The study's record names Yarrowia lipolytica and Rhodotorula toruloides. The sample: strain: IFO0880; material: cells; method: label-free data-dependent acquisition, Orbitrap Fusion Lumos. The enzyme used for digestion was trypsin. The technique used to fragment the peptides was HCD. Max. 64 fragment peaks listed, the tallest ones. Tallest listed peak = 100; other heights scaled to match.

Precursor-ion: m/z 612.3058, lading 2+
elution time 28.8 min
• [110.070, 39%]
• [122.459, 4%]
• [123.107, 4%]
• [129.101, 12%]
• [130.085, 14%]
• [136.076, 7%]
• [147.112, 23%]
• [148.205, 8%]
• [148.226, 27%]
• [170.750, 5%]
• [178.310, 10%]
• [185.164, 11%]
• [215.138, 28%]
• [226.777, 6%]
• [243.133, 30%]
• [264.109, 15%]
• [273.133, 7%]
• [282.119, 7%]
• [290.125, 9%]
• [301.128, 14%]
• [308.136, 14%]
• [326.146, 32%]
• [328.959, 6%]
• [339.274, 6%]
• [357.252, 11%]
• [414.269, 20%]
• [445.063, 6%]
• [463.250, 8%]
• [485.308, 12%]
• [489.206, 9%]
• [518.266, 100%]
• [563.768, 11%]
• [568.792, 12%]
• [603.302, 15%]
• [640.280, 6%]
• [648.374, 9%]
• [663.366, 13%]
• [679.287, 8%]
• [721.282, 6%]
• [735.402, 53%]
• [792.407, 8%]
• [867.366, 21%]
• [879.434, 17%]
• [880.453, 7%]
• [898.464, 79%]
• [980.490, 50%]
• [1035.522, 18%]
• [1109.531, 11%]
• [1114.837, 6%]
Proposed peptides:
* STHYSYAGPIK: almost certain
Mods: none; Chemical formula: C56H82N14O17; Error: -1.0 ppm; Matched intensity: 62%; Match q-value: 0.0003; Precursor neutral mass: 1222.597 Da
Assigned peaks:
110.070: immonium H
129.101: y1-H2O
130.085: y1-NH3
136.076: immonium Y
147.112: y1
273.133: internal HY-CO
301.128: internal HY
308.136: b3-H2O
326.146: b3
357.252: y3
414.269: y4
485.308: y5
489.206: b4
518.266: y9^2+
568.792: y10^2+
603.302: parent-H2O^2+
648.374: y6
721.282: b6-H2O
735.402: y7
867.366: b8
880.453: y8-H2O
898.464: y8
1035.522: y9
Likely also present: IETSESLSASAK [z=2] - b2 243.133, y5 463.250, y7 663.366, y8 792.407, y10 980.490, y11 1109.531